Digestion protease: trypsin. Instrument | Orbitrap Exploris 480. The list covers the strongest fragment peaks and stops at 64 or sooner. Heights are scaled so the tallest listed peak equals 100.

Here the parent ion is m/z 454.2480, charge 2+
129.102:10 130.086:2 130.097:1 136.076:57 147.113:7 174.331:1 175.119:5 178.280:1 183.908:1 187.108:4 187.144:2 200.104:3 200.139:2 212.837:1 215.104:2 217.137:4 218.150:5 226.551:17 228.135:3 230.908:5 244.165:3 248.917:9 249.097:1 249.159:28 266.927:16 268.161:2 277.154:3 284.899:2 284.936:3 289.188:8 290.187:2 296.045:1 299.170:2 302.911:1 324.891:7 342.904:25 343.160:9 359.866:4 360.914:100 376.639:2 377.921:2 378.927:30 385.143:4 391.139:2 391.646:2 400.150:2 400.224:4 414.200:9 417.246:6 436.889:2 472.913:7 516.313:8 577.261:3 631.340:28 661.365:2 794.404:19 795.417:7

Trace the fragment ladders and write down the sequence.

A precursor at m/z 454.2480 with charge 2+ means a neutral mass of 906.481 Da.

y ladder, starting at 19.018 for water plus a proton, read from the C-terminus:
y1 147.113: +128.095 = K
y2 218.150: +71.037 = A
y3 289.188: +71.038 = A
y4 417.246: +128.058 = Q
y5 516.313: +99.067 = V
y6 631.340: +115.027 = D
y7 794.404: +163.064 = Y
Taking the last y ion from MH+ leaves 113.08 = L/I

The matched peptide reads LYDVQAAK and has a calculated mass of 906.481 Da. These steps cannot tell L from I.

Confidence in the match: 99%
Matched peaks:
m/z 129.102: y1-H2O
m/z 130.086: y1-NH3
m/z 136.076: immonium Y
m/z 147.113: y1
m/z 200.139: y2-H2O
m/z 218.150: y2
m/z 249.159: a2
m/z 277.154: b2
m/z 289.188: y3
m/z 299.170: int. VQA
m/z 343.160: int. DVQ
m/z 414.200: int. DVQA
m/z 417.246: y4
m/z 516.313: y5
m/z 631.340: y6
m/z 794.404: y7